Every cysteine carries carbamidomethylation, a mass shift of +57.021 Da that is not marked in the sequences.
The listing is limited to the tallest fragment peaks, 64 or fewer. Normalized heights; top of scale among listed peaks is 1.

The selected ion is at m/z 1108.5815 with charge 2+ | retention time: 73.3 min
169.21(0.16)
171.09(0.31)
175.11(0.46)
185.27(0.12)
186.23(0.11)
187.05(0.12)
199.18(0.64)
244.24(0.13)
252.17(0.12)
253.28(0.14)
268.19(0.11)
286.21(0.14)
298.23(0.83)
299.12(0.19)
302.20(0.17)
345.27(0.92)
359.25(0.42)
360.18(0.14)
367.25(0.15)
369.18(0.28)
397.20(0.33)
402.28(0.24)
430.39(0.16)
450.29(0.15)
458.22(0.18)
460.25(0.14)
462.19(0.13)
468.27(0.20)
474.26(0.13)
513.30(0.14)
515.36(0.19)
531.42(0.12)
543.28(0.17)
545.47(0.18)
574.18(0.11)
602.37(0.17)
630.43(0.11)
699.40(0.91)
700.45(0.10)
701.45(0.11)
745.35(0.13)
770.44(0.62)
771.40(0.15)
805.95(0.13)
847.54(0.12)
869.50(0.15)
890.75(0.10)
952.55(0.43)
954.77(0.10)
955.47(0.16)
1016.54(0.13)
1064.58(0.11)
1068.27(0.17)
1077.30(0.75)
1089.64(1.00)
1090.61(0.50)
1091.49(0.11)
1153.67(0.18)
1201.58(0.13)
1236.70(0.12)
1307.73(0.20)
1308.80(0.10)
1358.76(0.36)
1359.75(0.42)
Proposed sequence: VVVVSTTGDPATPYQAGVDLAR, probability 99%
Mods: none | Calculated monoisotopic mass: 2215.1485 Da | Bonds covered: 11 of 21 | Precursor neutral mass: 2215.148 Da | Stretches of unproven order: S5-D9, A11-T12, P13-Q15, G17-V18, L20-A21
Ions assigned: {"y1": 175.11, "y3": 359.25, "y4": 474.26, "y6": 630.43, "y7": 701.45, "y10": 1089.64, "y13": 1358.76, "b2": 199.18, "b3": 298.23, "b4": 397.20, "b10": 955.47, "a2": 171.09, "y3 M+1": 360.18, "y10 M+1": 1090.61}

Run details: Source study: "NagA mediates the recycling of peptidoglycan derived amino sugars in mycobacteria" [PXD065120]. The sample was sourced from Mycolicibacterium smegmatis. Whole-cell proteomics of Mycobacterium smegmatis wild type and a nagA deletion mutant grown in 7H9 medium to mid-exponential phase. The study asks how loss of the GlcNAc-6-P deacetylase NagA changes cell wall related protein abundance. Recorded for this sample: material: whole cells; medium: Middlebrook 7H9; time: mid-exponential phase (OD600 0.8); genotype: nagA deletion mutant. Protein digestion was performed with trypsin. The mass spectrometer was Orbitrap Fusion. The fragment scans are low resolution (about ±0.5 m/z).